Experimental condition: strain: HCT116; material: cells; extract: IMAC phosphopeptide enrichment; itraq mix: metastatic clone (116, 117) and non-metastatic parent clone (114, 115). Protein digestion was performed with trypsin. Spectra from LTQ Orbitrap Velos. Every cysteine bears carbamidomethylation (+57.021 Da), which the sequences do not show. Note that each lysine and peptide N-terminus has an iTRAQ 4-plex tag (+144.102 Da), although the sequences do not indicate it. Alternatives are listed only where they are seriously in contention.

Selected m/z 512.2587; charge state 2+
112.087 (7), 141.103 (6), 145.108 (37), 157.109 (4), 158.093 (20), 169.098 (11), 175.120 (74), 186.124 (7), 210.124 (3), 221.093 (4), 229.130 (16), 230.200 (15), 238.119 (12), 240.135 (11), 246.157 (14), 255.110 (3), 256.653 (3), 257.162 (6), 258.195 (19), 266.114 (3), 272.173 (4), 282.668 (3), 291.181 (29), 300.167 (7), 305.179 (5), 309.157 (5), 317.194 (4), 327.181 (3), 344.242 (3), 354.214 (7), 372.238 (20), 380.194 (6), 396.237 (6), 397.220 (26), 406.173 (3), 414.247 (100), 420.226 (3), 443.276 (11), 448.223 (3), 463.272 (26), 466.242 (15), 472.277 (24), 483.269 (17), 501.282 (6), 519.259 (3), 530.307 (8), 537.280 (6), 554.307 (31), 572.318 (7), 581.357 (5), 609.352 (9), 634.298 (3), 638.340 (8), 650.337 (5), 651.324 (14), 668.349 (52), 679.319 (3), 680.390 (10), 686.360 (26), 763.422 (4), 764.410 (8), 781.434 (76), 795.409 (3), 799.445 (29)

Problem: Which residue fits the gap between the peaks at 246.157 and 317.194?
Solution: A residue mass of 71.037, that of alanine (A), matches the observed gap of 71.037.

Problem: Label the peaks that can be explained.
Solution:
175.120	y1+ +R
246.157	y2+ +A
317.194	y3+ +A
414.247	y4+ +P
258.195	b1+ +L
372.238	b2+ +N
443.276	b3+ +A
157.109	y1-H2O+
158.093	y1-NH3+
229.130	y2-NH3+
300.167	y3-NH3+
396.237	y4-H2O+
397.220	y4-NH3+
483.269	y5-H3PO4+
554.307	y6-H3PO4+
668.349	y7-H3PO4+
609.352	b5-H3PO4+
680.390	b6-H3PO4+
230.200	a1+
344.242	a2+
463.272	precursor-H3PO4++
141.103	internal PA-CO
169.098	internal PA
240.135	internal PAA
112.087	Imm-R-NH3
145.108	whole tag

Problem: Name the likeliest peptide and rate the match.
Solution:
  LNAS(+79.97)PAAR [0.99]

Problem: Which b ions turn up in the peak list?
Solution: b1, b2 and b3.

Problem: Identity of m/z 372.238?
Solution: The signal at m/z 372.238 corresponds to b2+, namely the first 2 residues (LN), charge 1+.

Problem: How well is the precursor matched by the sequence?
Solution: The calculated m/z equals 512.2589; accordingly, the error equals -0.3 ppm.